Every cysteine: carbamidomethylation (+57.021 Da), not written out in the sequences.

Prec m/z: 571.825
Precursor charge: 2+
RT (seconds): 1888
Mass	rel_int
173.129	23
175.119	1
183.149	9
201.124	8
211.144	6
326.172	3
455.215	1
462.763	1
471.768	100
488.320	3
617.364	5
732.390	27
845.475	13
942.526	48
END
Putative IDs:
1) TVPLDESLIR (confidence 99%)
Modifications: none
Elemental formula: C50H87N13O17
Theoretical neutral mass: 1141.6343 Da
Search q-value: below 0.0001
Protein match: Imidazoleglycerol-phosphate dehydratase (hisB, A0A0D8FRP1)
Position in protein: 94-103
Organism: Ferrimicrobium acidiphilum
Residues the ladder does not order: T1-V2, S7-I9
Fragment annotation: 175.12 y1; 488.32 y4; 617.36 y5; 732.39 y6; 845.48 y7; 942.53 y8; 471.77 y8++; 201.12 b2; 462.76 y8-H2O++; 173.13 a2; 183.15 internal PL-CO; 211.14 internal PL; 326.17 internal PLD; 455.22 internal PLDE

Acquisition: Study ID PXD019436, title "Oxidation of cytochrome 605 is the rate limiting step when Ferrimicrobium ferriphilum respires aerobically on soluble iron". Material from Ferrimicrobium acidiphilum DSM 19497 was analysed. Sample conditions: strain: DSM 19497; material: cells. Protease used: trypsin. Acquisition: HCD on Orbitrap Fusion.